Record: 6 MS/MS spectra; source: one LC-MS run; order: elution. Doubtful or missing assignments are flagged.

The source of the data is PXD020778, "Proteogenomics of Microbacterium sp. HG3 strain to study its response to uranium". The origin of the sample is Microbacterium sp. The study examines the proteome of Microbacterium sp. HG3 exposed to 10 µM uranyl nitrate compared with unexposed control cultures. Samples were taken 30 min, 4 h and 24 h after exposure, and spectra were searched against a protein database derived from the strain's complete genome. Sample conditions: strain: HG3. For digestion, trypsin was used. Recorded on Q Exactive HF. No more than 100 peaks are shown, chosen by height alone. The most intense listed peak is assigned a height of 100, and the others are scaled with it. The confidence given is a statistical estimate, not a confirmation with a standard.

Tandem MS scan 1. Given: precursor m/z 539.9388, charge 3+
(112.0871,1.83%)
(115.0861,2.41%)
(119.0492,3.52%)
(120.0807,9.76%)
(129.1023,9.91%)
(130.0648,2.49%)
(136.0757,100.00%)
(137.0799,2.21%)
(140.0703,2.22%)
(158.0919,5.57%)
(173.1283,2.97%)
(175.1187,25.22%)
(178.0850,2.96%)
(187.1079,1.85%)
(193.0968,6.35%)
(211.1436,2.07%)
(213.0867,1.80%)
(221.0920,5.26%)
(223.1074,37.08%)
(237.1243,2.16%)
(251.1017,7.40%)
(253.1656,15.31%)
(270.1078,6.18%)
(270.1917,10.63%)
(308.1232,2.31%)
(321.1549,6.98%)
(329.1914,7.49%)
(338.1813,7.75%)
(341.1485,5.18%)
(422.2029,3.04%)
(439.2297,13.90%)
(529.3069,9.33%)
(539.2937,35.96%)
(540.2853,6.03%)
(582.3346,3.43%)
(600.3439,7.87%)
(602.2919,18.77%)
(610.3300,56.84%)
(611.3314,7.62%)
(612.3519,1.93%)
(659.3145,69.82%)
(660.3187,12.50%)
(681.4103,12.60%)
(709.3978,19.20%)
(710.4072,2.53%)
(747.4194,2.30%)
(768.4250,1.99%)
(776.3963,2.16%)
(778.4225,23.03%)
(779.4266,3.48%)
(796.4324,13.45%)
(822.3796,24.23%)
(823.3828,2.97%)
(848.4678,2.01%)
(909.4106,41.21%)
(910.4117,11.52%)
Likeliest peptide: LRPGDAVSYGYTYR [almost certain]
Annotated peaks: 112.0871 imm R-NH3, 136.0757 imm Y, 137.0799 imm Y iso1, 158.0919 y1-NH3, 175.1187 y1, 187.1079 VS internal, 193.0968 YG-CO internal, 221.0920 YG internal, 223.1074 SY-CO internal, 251.1017 SY internal, 253.1656 b2-NH3, 270.1078 PGD internal, 270.1917 b2, 308.1232 SYG internal, 321.1549 y2-NH3, 338.1813 y2, 422.2029 y3-NH3, 439.2297 y3, 582.3346 a6, 602.2919 y4, 610.3300 b6, 611.3314 b6 iso1, 659.3145 y5, 660.3187 y5 iso1, 709.3978 b7, 710.4072 b7 iso1, 778.4225 b8-H2O, 779.4266 b8-H2O iso1, 796.4324 b8, 822.3796 y6, 823.3828 y6 iso1, 909.4106 y7, 910.4117 y7 iso1

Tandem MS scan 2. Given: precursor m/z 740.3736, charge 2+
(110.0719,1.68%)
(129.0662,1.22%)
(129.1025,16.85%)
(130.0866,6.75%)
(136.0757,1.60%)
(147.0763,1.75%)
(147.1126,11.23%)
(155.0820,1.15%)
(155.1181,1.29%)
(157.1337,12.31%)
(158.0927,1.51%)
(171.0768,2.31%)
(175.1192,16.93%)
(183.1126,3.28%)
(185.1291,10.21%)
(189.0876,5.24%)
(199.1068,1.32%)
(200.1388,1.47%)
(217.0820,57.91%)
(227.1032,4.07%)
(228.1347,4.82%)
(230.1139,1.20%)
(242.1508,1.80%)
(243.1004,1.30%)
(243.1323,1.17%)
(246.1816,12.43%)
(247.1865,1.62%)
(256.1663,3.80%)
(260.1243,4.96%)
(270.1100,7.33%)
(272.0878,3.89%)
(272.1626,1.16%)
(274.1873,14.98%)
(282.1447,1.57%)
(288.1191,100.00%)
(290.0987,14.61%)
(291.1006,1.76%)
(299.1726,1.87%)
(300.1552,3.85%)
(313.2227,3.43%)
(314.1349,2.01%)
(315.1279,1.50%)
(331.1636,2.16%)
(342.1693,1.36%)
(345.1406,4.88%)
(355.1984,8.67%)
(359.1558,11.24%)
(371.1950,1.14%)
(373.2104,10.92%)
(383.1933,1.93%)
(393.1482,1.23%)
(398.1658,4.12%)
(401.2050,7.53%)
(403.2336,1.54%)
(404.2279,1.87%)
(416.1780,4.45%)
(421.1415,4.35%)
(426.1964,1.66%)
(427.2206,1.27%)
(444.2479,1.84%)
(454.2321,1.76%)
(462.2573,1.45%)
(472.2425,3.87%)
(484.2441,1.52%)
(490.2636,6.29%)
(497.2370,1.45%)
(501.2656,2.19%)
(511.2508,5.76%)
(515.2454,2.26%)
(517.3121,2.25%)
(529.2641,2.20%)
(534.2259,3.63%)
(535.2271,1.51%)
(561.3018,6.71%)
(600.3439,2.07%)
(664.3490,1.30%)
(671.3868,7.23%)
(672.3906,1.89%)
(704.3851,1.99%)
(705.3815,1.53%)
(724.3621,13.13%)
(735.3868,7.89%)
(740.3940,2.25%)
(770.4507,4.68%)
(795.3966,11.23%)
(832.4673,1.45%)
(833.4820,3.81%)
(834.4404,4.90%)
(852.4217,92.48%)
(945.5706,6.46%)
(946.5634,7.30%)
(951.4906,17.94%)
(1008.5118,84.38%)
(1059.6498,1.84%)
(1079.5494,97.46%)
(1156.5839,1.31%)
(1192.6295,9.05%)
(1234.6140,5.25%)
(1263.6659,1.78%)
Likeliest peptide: TDAIAGVGAYASEVR [almost certain]
Annotated peaks: 129.0662 AG internal, 136.0757 imm Y, 157.1337 AI-CO internal, 158.0927 y1-NH3, 175.1192 y1, 185.1291 AI internal, 189.0876 a2, 217.0820 b2, 228.1347 AGV internal, 242.1508 IAG internal, 256.1663 AIA internal, 260.1243 a3, 270.1100 b3-H2O, 274.1873 y2, 288.1191 b3, 300.1552 DAI internal, 371.1950 DAIA internal, 373.2104 a4, 383.1933 b4-H2O, 401.2050 b4, 403.2336 y3, 444.2479 a5, 454.2321 b5-H2O, 472.2425 b5, 490.2636 y4, 501.2656 a6, 511.2508 b6-H2O, 529.2641 b6, 561.3018 y5, 724.3621 y6, 795.3966 y7, 852.4217 y8, 951.4906 y9, 1008.5118 y10, 1079.5494 y11, 1192.6295 y12, 1263.6659 y13
Apparently also in the isolation window: SSDMILKLETDVK (2+), giving 147.1126 y1, 246.1816 y2, 290.0987 b3, 421.1415 b4, 462.2573 y4, 534.2259 b5, 704.3851 y6

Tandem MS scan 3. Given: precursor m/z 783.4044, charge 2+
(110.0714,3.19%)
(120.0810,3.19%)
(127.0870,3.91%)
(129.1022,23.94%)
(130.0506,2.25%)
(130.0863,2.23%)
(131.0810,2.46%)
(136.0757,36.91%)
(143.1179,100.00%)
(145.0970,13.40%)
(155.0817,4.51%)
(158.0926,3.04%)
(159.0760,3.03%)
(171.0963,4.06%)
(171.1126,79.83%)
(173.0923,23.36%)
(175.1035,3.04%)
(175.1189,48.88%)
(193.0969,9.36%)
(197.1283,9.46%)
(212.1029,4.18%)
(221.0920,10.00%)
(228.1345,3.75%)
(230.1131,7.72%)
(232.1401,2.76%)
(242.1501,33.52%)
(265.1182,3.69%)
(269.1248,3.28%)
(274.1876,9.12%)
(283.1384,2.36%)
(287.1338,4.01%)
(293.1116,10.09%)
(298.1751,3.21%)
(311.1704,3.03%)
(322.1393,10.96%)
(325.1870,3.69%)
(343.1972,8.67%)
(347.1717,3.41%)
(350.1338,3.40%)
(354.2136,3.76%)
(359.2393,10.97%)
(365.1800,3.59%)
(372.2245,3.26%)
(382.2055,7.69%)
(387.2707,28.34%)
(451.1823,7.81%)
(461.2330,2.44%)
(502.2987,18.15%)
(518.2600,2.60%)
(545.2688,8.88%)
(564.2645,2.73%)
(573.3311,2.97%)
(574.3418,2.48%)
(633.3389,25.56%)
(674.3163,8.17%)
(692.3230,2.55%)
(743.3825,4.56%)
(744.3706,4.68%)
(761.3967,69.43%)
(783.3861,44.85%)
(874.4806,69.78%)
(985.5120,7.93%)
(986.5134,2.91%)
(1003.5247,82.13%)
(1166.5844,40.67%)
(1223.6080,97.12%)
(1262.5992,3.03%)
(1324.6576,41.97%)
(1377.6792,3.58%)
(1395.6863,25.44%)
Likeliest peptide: GIATGYEIQMDLVR [almost certain]
Annotated peaks: 131.0810 TG-CO internal, 136.0757 imm Y, 143.1179 a2, 145.0970 AT-CO internal, 155.0817 AT-H2O internal, 158.0926 y1-NH3, 159.0760 TG internal, 171.1126 b2, 173.0923 AT internal, 175.1189 y1, 193.0969 GY-CO internal, 212.1029 ATG-H2O internal, 221.0920 GY internal, 230.1131 ATG internal, 242.1501 b3, 265.1182 YE-CO internal, 274.1876 y2, 293.1116 YE internal, 322.1393 TGY internal, 325.1870 b4-H2O, 343.1972 b4, 350.1338 GYE internal, 382.2055 b5-H2O, 387.2707 y3, 451.1823 TGYE internal, 502.2987 y4, 545.2688 b6-H2O, 633.3389 y5, 674.3163 b7-H2O, 692.3230 b7, 743.3825 y6-H2O, 744.3706 y6-NH3, 761.3967 y6, 874.4806 y7, 985.5120 y8-H2O, 986.5134 y8-H2O iso1, 1003.5247 y8, 1166.5844 y9, 1223.6080 y10, 1324.6576 y11, 1377.6792 y12-H2O, 1395.6863 y12

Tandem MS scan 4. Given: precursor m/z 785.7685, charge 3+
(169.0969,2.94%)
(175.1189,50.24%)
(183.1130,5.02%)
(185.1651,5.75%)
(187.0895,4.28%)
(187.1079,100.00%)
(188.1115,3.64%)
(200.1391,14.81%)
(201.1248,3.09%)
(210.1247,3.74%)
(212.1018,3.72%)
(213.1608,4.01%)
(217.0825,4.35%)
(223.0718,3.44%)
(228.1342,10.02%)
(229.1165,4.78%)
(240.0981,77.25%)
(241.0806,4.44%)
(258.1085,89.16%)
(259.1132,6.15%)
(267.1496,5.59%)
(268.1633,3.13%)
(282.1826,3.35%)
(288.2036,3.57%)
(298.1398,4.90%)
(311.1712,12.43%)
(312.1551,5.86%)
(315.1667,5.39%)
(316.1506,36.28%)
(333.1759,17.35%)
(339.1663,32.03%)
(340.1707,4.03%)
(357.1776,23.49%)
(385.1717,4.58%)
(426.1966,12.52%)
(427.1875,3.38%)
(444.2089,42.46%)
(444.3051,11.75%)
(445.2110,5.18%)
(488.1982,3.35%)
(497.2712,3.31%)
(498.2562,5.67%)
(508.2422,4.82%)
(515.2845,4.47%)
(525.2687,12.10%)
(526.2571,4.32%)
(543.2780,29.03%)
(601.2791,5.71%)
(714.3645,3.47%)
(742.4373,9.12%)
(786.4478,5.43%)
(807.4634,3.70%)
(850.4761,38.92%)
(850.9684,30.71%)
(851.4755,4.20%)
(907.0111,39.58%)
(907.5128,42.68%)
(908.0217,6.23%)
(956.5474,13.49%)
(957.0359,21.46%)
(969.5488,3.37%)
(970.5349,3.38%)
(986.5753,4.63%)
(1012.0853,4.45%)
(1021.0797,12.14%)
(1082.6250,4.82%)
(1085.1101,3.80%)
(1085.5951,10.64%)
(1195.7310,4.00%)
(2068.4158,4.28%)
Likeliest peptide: SVEQVISEEAAIIGEKVELRR [highly likely]
Annotated peaks: 169.0969 b2-H2O, 175.1189 y1, 183.1130 IS-H2O internal, 185.1651 VI-CO internal, 187.1079 b2, 188.1115 b2 iso1, 200.1391 QV-CO internal, 201.1248 IS internal, 213.1608 VI internal, 217.0825 SE internal, 228.1342 QV internal, 229.1165 VE internal, 240.0981 EQ-H2O internal, 258.1085 EQ internal, 259.1132 EQ internal iso1, 298.1398 b3-H2O, 315.1667 GEK internal, 316.1506 b3, 339.1663 VEQ-H2O internal, 340.1707 VEQ-H2O internal iso1, 357.1776 VEQ internal, 426.1966 b4-H2O, 427.1875 b4-NH3, 444.2089 b4, 444.3051 y3, 445.2110 b4 iso1, 515.2845 a5, 525.2687 b5-H2O, 543.2780 b5, 742.4373 y13++, 850.4761 y15++, 907.0111 y16++, 907.5128 y16++ iso1, 908.0217 y16++ iso2, 956.5474 y17++, 969.5488 y8-NH3, 986.5753 y8, 1082.6250 y9-NH3

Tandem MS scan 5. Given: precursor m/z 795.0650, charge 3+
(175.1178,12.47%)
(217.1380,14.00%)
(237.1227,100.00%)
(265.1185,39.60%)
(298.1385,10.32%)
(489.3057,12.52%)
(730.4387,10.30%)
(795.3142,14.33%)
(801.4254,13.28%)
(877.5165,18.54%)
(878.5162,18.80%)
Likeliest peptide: TYEPAEVDM[Oxidation]INQVFAGLTLQK [about even]
Annotated peaks: 237.1227 a2, 265.1185 b2, 298.1385 EPA internal, 489.3057 y4, 730.4387 y7, 877.5165 y8, 878.5162 y8 iso1

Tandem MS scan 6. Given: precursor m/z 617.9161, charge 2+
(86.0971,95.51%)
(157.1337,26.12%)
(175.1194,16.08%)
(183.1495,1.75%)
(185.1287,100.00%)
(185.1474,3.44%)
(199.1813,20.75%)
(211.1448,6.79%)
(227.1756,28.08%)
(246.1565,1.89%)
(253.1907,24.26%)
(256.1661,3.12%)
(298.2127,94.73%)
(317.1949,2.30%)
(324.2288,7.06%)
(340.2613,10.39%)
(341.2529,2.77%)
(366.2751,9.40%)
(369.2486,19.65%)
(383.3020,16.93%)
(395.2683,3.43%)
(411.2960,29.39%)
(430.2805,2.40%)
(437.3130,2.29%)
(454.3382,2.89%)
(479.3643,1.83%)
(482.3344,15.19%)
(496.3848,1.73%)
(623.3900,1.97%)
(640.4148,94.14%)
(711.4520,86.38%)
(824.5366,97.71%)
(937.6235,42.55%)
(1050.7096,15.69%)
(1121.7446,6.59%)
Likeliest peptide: IALLLAPLLAAR [almost certain]
Annotated peaks: 86.0971 imm L/I, 157.1337 a2, 175.1194 y1, 183.1495 PL-CO internal, 185.1287 b2, 199.1813 LL-CO internal, 211.1448 PL internal, 227.1756 LL internal, 246.1565 y2, 256.1661 LAA internal, 298.2127 b3, 317.1949 y3, 324.2288 PLL internal, 340.2613 LLL internal, 369.2486 LLAA internal, 383.3020 a4, 395.2683 LLAP internal, 411.2960 b4, 430.2805 y4, 623.3900 y6-NH3, 640.4148 y6, 711.4520 y7, 824.5366 y8, 937.6235 y9, 1050.7096 y10, 1121.7446 y11